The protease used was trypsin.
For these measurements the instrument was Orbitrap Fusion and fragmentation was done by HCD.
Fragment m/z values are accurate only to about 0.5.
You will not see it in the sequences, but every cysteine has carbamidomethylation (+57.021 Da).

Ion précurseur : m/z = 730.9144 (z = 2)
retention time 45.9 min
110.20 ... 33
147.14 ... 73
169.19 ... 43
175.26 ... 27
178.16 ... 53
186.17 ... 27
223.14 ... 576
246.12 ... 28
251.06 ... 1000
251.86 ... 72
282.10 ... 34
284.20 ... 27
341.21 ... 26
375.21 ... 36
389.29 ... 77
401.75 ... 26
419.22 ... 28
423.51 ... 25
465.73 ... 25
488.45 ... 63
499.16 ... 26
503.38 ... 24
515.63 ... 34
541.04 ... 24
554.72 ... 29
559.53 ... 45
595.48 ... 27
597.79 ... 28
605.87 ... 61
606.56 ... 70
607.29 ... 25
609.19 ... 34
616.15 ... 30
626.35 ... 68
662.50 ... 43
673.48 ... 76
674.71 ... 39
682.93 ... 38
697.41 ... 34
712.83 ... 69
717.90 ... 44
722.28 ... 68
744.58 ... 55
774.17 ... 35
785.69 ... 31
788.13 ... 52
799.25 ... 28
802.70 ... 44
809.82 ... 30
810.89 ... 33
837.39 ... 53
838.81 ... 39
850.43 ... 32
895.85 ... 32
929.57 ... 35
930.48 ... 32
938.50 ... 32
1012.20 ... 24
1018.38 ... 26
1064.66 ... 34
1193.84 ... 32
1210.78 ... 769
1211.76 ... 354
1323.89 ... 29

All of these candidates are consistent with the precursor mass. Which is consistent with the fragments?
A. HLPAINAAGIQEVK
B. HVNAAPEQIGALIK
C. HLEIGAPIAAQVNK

Select A (HLPAINAAGIQEVK). How many b and y ions does each candidate match? 18 for A, 3 for B and 10 for C.

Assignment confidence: 99%
Marked peaks:
251.06: b2
1210.78: y12
223.14: a2
1211.76: y12 13C
673.48: y6
147.14: y1
744.58: y7
662.50: y13(2+)
375.21: y3
929.57: y9
1323.89: y13
246.12: y2
419.22: b4
503.38: y4